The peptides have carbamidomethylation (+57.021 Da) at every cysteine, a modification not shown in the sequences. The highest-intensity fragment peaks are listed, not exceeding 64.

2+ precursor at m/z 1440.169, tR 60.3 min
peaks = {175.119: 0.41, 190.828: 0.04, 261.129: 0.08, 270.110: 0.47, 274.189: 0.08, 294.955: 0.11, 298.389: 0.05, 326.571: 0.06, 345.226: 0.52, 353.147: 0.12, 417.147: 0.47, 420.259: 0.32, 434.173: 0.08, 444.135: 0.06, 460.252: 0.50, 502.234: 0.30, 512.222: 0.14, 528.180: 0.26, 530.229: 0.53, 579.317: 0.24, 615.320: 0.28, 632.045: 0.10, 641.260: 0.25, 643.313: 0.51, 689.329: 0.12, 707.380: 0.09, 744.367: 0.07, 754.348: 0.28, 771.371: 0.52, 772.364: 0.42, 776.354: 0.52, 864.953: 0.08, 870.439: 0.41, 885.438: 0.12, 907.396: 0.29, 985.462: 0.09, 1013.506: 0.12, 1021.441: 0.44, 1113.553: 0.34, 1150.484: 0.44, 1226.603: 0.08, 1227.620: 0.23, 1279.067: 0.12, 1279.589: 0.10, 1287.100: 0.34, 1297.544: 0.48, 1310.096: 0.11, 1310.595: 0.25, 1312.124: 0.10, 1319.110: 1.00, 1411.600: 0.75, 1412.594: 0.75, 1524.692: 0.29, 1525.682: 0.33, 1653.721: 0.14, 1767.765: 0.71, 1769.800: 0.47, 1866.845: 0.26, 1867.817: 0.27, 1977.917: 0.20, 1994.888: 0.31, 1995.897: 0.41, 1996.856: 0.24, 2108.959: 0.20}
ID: IEPGDM(ox)LLQVNEINFENMSNDDAVR (almost certain)
Elemental formula: C120H191N33O45S2; Theoretical neutral mass: 2878.3113 Da; Intensity explained: 68%; Bonds covered: 18 of 24; Protein match: Segment polarity protein dishevelled homolog DVL-3 (DVL3, Q92997); Protein positions: 293-317; Species: Homo sapiens; Neutral mass: 2878.323 Da; Order not fixed by the main ion series: I1-E2, P3-L7, N20-D21
Assignments: y23++ (1319.11) | y12 M+1 (1412.59) | y12 (1411.60) | y15 (1767.77) | int(PGDM(ox)L) (530.23) | y3 (345.23) | y7 (776.35) | int(PGDM(ox)LL) (643.31) | y4 (460.25) | y11 (1297.54) | int(PGDM(ox)) (417.15) | int(PGD) (270.11) | y9 (1021.44) | y10 (1150.48) | b7 (772.36) | y17 M+1 (1995.90) | y1 (175.12) | y23-CH4SO++ (1287.10) | y17 (1994.89) | y8 (907.40) | y13 (1524.69) | b7-H2O (754.35) | y16 (1866.85) | b6-H2O (641.26) | y23-NH3++ (1310.60) | y14 (1653.72) | y6 (689.33) | b8 (885.44) | b9 (1013.51) | y23-H2O++ (1310.10) | y2 (274.19) | b11 (1226.60) | int(M(ox)L) (261.13) | a7 (744.37)

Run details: The biological material was derived from Homo sapiens. The proteins were cleaved with trypsin. Method used for fragmentation: HCD.